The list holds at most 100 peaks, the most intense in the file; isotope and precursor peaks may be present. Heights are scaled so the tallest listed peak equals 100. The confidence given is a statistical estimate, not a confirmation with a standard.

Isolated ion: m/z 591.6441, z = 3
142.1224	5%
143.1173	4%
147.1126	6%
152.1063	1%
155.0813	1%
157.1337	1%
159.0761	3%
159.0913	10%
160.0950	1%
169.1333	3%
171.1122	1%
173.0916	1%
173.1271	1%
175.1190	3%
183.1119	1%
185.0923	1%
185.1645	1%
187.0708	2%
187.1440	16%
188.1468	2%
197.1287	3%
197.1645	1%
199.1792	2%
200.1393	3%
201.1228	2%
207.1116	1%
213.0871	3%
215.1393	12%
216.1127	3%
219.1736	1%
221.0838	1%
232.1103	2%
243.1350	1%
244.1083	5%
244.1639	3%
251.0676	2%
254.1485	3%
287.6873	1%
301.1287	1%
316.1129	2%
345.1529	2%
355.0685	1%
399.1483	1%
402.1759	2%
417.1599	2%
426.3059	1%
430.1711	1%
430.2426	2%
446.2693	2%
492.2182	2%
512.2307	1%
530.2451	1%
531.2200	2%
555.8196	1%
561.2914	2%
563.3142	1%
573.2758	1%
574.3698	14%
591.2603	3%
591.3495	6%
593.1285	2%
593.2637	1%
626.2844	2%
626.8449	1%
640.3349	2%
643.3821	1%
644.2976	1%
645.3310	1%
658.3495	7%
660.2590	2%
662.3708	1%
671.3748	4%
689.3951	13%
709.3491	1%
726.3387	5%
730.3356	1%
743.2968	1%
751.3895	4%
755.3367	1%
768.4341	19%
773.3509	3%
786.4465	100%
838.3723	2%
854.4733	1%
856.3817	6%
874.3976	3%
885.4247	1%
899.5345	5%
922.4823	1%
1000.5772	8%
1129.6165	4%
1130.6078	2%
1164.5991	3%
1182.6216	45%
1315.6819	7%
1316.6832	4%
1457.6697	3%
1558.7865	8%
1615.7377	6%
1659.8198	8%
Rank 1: ITGWGEETLPDGRTLK
Estimated confidence: high
Other possibilities: none
Modified residues: none
Formula: C78H125N21O26
Calculated mass: 1771.9105 Da
Precursor error: +0.0 ppm
Bonds covered: 11 of 15
Protein's organism: Homo sapiens
Observed mass: 1771.910 Da
Order taken from the database: G5-E6, G12-L15
Interpreted peaks: y7 at 786.4465; y7-18 at 768.4341; a2 at 187.1440; y5 at 574.3698; y6 at 689.3951; b2 at 215.1393; immonium W at 159.0913; y9 at 1000.5772; y15 at 1659.8198; y14 at 1558.7865; y12^2 at 658.3495; y12 at 1315.6819; b8-18 at 856.3817; y1 at 147.1126; y8 at 899.5345; int. GW at 244.1083; y6-18 at 671.3748; y13^2 at 751.3895; y10 at 1129.6165; y12 M+1 at 1316.6832; b3-18 at 254.1485; int. GW-28 at 216.1127; int. TG at 159.0761; a3 at 244.1639; b7 at 773.3509; b2-18 at 197.1287; int. PD at 213.0871; b8 at 874.3976; int. GE at 187.0708; int. TGWG at 402.1759; int. GEET at 417.1599; int. GEE at 316.1129; a2 M+1 at 188.1468; b6-18 at 626.2844; int. GWGE at 430.1711; int. GWG at 301.1287; b6 at 644.2976; b7-18 at 755.3367; int. PD-28 at 185.0923; y5^2 at 287.6873; immonium W M+1 at 160.0950

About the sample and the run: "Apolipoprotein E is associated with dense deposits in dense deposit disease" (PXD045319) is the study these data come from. The sample originates from Homo sapiens. Sample details: material: laser-microdissected glomeruli (FFPE kidney biopsy); clinical group: C3 glomerulonephritis. Digest: trypsin.